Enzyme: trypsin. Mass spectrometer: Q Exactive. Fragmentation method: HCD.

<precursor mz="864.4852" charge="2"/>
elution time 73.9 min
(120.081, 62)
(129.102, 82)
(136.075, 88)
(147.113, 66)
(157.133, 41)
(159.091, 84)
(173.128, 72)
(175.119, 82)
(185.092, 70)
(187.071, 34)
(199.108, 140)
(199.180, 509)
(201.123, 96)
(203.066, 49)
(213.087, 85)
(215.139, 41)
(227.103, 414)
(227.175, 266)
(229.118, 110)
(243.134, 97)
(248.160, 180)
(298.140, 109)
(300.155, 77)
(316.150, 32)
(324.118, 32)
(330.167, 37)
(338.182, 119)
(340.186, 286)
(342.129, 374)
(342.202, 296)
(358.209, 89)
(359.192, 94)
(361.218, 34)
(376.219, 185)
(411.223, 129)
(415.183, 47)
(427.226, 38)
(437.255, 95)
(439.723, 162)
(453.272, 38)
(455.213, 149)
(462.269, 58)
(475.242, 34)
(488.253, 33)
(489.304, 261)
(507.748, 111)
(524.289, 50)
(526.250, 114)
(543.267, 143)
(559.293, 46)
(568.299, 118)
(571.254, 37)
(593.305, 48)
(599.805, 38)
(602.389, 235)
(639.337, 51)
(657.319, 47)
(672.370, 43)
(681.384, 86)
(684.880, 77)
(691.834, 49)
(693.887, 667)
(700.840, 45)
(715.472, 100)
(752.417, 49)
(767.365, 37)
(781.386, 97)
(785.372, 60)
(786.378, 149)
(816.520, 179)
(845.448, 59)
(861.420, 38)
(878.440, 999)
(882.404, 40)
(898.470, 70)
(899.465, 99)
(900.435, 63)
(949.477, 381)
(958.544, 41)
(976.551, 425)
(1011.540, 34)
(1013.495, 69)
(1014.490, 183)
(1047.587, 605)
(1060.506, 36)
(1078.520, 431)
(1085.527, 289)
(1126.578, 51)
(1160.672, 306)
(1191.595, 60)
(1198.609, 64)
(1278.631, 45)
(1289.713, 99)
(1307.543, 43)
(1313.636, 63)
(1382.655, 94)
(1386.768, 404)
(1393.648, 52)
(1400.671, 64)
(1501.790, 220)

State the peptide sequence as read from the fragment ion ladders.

Precursor at m/z 864.4852 and 2+, hence neutral mass 1726.956 Da.

y-ion ladder, read starting at the C-terminus, from H2O plus a proton (19.018):
y1 147.113: +128.095 = K
y2 248.160: +101.047 = T
y3 376.219: +128.059 = Q
y4 489.304: +113.085 = L/I
y5 602.389: +113.085 = L/I
y6 715.472: +113.083 = L/I
y7 816.520: +101.048 = T
y8 976.551: +160.031 = C(+57.02)
y9 1047.587: +71.036 = A
y10 1160.672: +113.085 = L/I
y11 1289.713: +129.041 = E
y12 1386.768: +97.055 = P
y13 1501.790: +115.022 = D
Going from the last y ion to the whole peptide (MH+): 226.17 = a mass that would fit L/I + L/I

b fragments, read from the N-terminus, starting with one proton (1.007):
b2 227.175: +226.168 = a mass that would fit L/I + L/I
b3 342.202: +115.027 = D
b5 568.299: +226.097 = a gap, perhaps E + P
b6 681.384: +113.085 = L/I
b7 752.417: +71.033 = A
b9 1013.495: +261.078 = a gap, perhaps C(+57.02) + T, or M(+15.99) + N
b10 1126.578: +113.083 = L/I

The steps fix <gap 226.168>DPELAC[Carbamidomethyl]TLLLQTK, where a mass stands for residues that they leave open. Any L could be I.

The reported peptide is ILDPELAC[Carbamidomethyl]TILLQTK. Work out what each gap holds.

IL weighs 226.168, for the gap of 226.168.
Peptide mass: 1726.954 Da (calculated).

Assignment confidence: 99%
Annotation: y1-H2O (129.102) | y1 (147.113) | internal DP-CO (185.092) | internal PE-CO (199.108) | a2 (199.180) | internal LD-CO (201.123) | internal DP (213.087) | internal TI (215.139) | internal PE (227.103) | b2 (227.175) | internal LD (229.118) | internal EL (243.134) | y2 (248.160) | internal DPE-H2O (324.118) | internal PEL (340.186) | internal DPE (342.129) | b3 (342.202) | y3-H2O (358.209) | y3-NH3 (359.192) | y3 (376.219) | internal PELA (411.223) | internal LDPE (455.213) | internal C[Carbamidomethyl]TIL (488.253) | y4 (489.304) | b5 (568.299) | internal PELAC[Carbamidomethyl] (571.254) | y5 (602.389) | b6 (681.384) | y12-H2O^2+ (684.880) | y12^2+ (693.887) | y6 (715.472) | b7 (752.417) | y7 (816.520) | y8-H2O (958.544) | y8 (976.551) | b9 (1013.495) | y9 (1047.587) | b10 (1126.578) | y10 (1160.672) | y11 (1289.713) | y12 (1386.768) | y13 (1501.790)